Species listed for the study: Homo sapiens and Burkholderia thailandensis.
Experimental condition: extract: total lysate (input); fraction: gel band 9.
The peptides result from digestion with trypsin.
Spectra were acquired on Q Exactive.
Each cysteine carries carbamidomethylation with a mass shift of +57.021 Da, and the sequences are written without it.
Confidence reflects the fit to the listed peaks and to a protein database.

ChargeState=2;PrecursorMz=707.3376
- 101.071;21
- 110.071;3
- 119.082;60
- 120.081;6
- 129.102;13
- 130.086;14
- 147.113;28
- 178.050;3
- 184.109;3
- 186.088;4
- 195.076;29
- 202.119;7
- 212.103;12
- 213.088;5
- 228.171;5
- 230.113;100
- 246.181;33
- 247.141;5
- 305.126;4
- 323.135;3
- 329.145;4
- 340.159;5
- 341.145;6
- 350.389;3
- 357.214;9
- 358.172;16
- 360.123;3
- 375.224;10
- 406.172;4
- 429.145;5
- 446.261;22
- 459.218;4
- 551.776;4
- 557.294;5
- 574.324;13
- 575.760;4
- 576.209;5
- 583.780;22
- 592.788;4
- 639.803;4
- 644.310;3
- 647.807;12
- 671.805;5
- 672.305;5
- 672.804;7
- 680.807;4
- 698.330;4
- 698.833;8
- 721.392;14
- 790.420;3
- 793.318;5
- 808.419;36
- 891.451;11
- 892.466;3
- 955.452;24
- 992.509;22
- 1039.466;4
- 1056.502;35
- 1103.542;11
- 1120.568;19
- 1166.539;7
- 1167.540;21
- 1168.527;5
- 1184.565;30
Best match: TQQTM(+15.99)SFQAEVK
Assignment confidence: firm, 99%
Lower-ranked matches: none found
Molecular formula: C59H96N16O22S; Calculated monoisotopic mass: 1412.6606 Da; Share of listed intensity explained: 76%; Backbone bonds with an ion: 10 of 11; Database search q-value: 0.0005; Species: Burkholderia thailandensis; Measured neutral mass: 1412.661 Da
Peaks accounted for: 230.113 (b2), 808.419 (y7), 1056.502 (y9), 246.181 (y2), 1184.565 (y10), 147.113 (y1), 955.452 (y8), 992.509 (y9-64), 446.261 (y4), 583.780 (y10-18^2), 101.071 (Q immonium), 1167.540 (y10-17), 1120.568 (y10-64), 358.172 (b3), 130.086 (y1-17), 721.392 (y6), 129.102 (y1-18), 574.324 (y5), 212.103 (b2-18), 647.807 (y11-18^2), 891.451 (y8-64), 375.224 (y3), 357.214 (y3-18), 698.833 (prec-17^2), 1166.539 (y10-18), 202.119 (a2), 341.145 (b3-17), 120.081 (F immonium), 213.088 (b2-17), 228.171 (y2-18), 557.294 (y5-17), 340.159 (b3-18), 592.788 (y10^2), 459.218 (b4), 329.145 (int QAE), 698.330 (prec-18^2), 1039.466 (b9), 790.420 (y7-18)